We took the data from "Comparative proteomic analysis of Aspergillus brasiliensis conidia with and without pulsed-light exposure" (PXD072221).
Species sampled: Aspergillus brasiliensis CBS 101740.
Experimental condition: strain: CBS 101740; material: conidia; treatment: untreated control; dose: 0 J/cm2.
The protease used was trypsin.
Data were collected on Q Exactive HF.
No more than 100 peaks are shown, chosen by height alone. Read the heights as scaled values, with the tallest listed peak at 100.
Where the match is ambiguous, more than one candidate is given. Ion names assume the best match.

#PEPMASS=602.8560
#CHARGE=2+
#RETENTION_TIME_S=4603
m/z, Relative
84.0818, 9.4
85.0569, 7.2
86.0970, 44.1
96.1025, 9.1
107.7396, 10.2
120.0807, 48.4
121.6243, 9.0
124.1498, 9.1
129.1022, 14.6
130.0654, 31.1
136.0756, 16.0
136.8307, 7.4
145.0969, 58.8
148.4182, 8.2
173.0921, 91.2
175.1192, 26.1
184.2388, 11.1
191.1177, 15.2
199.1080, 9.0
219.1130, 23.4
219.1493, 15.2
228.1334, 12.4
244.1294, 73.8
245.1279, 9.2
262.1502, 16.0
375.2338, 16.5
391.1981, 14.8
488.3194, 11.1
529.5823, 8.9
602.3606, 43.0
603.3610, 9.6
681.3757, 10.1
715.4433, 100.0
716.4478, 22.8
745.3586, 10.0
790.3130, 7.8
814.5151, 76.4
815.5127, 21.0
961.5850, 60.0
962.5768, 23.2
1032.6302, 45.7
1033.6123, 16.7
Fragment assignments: 175.1192 is y1 +R; 262.1502 is y2 +S; 375.2338 is y3 +L; 488.3194 is y4 +I; 715.4433 is y6 +LN; 814.5151 is y7 +V; 961.5850 is y8 +F; 1032.6302 is y9 +A; 173.0921 is b2 +TA; 244.1294 is b3 +A; 391.1981 is b4 +F; 245.1279 is y2-NH3; 145.0969 is a2; 191.1177 is int. AF-CO; 219.1130 is int. AF; 228.1334 is int. LN; 86.0970 is L/I immonium; 120.0807 is F immonium; 716.4478 is y6 isotope; 815.5127 is y7 isotope
Call: TAAFVLNILSR 99%
Elemental formula: C55H93N15O15; Theoretical neutral mass: 1203.6976 Da; Explained intensity: 73%; Source protein: RNA helicase (ASPBRDRAFT_47350, A0A1L9U831); Species: Aspergillus brasiliensis; Observed mass: 1203.697 Da; Order not shown by the fragments: T1-A2, L6-N7